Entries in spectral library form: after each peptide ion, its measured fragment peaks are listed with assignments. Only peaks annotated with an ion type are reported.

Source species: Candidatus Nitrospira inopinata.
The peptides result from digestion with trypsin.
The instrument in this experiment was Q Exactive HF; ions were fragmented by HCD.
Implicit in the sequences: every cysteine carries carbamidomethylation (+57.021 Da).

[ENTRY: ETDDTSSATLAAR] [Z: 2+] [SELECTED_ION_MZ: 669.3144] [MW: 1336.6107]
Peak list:
102.056	7 a1;
171.077	7 TS-H2O internal;
175.119	18 y1;
189.087	6 TS internal;
203.103	20 a2;
213.087	23 b2-H2O;
217.083	15 TD internal;
231.062	11 DD internal;
231.098	11 b2;
246.157	15 y2;
314.099	10 TDD-H2O internal;
317.194	25 y3;
328.115	14 b3-H2O;
332.109	13 TDD internal;
430.278	18 y4;
443.142	13 b4-H2O;
531.326	38 y5;
544.190	32 b5-H2O;
602.363	38 y6;
689.395	69 y7;
758.417	8 y8-H2O;
776.427	100 y8;
877.475	45 y9;
992.502	25 y10;
1089.521	5 y11-H2O;
1107.529	38 y11
$$$$
Estimated confidence: 99%

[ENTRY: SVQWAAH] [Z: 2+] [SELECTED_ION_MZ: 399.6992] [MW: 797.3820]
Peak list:
60.045	3 a1;
72.082	28 imm V;
84.045	12 imm Q-NH3;
101.072	22 imm Q;
110.072	12 imm H;
156.077	46 y1;
159.113	100 a2;
187.108	17 b2;
209.103	3 y2-H2O;
227.114	19 y2;
298.152	16 y3;
386.182	3 QWA internal;
484.232	10 y4;
595.263	12 y5-NH3;
612.288	3 y5
$$$$
Estimated confidence: 99%

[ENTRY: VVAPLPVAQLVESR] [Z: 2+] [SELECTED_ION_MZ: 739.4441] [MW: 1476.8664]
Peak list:
141.102	6 AP-CO internal;
169.097	20 AP internal;
169.134	16 PV-CO internal;
171.150	27 a2;
175.119	13 y1;
183.150	36 PL-CO internal;
197.129	12 PV internal;
199.144	42 b2;
211.144	20 PL internal;
262.151	13 y2;
268.166	7 VAP internal;
270.182	12 b3;
282.182	7 APL internal;
391.194	6 y3;
490.264	6 y4;
499.786	46 y9²⁺;
603.349	7 y5;
731.407	7 y6;
802.445	27 y7;
901.512	8 y8;
998.564	100 y9;
1111.650	9 y10;
1208.703	38 y11;
1279.745	11 y12
$$$$
Estimated confidence: 99%

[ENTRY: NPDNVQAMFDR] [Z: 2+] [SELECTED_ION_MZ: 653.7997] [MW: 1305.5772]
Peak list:
120.081	61 imm F;
175.119	100 y1;
437.215	24 y3;
568.255	25 y4;
639.293	57 y5;
750.326	33 y6-NH3;
767.351	84 y6;
866.420	31 y7;
980.458	44 y8;
1095.490	23 y9
$$$$
Estimated confidence: 99%